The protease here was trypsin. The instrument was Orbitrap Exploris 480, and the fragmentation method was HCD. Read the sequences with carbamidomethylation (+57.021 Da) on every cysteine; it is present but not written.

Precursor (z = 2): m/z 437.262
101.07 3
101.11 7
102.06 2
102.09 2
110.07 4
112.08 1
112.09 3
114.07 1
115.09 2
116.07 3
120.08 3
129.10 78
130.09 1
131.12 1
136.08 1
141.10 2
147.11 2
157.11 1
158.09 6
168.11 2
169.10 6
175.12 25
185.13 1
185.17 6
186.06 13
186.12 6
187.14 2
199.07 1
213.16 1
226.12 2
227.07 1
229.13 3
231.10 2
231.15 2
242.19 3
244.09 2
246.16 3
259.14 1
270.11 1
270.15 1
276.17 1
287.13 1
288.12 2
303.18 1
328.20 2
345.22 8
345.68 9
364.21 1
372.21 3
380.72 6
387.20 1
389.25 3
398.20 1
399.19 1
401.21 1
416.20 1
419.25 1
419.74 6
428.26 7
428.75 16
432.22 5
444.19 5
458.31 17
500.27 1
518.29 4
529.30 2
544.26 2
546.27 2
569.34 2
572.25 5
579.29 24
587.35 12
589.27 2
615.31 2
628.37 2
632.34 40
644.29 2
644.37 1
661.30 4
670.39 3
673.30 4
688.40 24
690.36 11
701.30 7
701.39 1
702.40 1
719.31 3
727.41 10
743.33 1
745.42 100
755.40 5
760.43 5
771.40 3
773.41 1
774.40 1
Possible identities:
1) KGTEIVAR: 99%
Mods: none
Intensity explained: 48%
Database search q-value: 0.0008
Matched peaks: 175.12 [y1]; 246.16 [y2]; 345.22 [y3]; 458.31 [y4]; 587.35 [y5]; 688.40 [y6]; 745.42 [y7]; 186.12 [b2]; 529.30 [b5]; 628.37 [b6]; 157.11 [y1-H2O]; 158.09 [y1-NH3]; 229.13 [y2-NH3]; 328.20 [y3-NH3]; 569.34 [y5-H2O]; 670.39 [y6-H2O]; 727.41 [y7-H2O]; 364.21 [y7-H2O^2+]; 168.11 [b2-H2O]; 169.10 [b2-NH3]; 270.15 [b3-NH3]; 398.20 [b4-H2O]; 399.19 [b4-NH3]; 101.11 [a1]; 428.26 [precursor-H2O^2+]; 428.75 [precursor-NH3^2+]; 185.17 [int(IV-CO)]; 213.16 [int(IV)]; 231.10 [int(TE)]; 270.11 [int(GTE-H2O)]; 288.12 [int(GTE)]; 401.21 [int(GTEI)]; 102.06 [imm. E]; 112.09 [imm. R-NH3]